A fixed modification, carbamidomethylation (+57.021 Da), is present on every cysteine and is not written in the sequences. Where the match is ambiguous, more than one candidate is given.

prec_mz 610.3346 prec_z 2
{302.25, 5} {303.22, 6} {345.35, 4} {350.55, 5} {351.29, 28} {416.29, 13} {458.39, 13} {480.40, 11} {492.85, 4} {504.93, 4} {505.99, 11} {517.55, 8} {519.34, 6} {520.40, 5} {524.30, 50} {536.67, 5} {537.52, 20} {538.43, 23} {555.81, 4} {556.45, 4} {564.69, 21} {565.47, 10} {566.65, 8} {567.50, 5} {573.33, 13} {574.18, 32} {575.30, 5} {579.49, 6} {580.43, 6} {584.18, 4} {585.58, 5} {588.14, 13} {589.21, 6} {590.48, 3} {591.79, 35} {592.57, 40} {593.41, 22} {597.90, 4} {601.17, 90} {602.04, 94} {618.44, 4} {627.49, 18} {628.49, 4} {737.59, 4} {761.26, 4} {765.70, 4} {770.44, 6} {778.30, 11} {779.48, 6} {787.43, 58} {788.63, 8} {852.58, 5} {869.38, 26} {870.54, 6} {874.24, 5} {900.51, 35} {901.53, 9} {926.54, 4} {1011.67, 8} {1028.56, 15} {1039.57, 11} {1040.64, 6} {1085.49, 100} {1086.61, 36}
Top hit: K(+6.02)GQLCFEGLR(+6.02)
Probability correct: 99%
PTMs: a heavy SILAC label on K1 and a heavy SILAC label on R10
Molecular formula: C40[13C]12H86N16O15S
Bond coverage: 9 of 9
Protein: Plectin (Plec, Q9QXS1)
Measured neutral mass: 1218.655 Da
Ion assignments: 1085.49 y9, 601.17 p-18^2, 787.43 y6, 1086.61 y9+i, 900.51 y7, 351.29 y3, 869.38 b7, 627.49 y5, 1028.56 y8, 416.29 b4-17, 480.40 y4, 505.99 y8-18^2, 1039.57 b9, 901.53 y7+i, 1011.67 a9 or y8-17, 303.22 b3-17, 1040.64 b9+i, 870.54 b7+i, 770.44 y6-17, 302.25 b3-18, 852.58 b7-17, 926.54 b8, 628.49 y5+i

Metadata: This sample is of Mus musculus origin. The study asks which proteins are induced by TGFβ in the mouse pituitary cell line TtT/GF, which has folliculostellate and pericyte-like properties. SILAC was used: vehicle-treated cells in light medium were mixed with heavy-labelled cells treated with TGFβ or with the TGFβ receptor I inhibitor SB431542, in three experiments, with fractionated samples measured twice. Experimental condition: strain: TtT/GF; material: cultured cells; silac mix: vehicle (light) and TGFβ (heavy); fraction: fraction 21. Cleavage enzyme: trypsin. The measurements were made on LTQ Orbitrap. Low-resolution MS/MS; allow 0.5 m/z on fragment masses.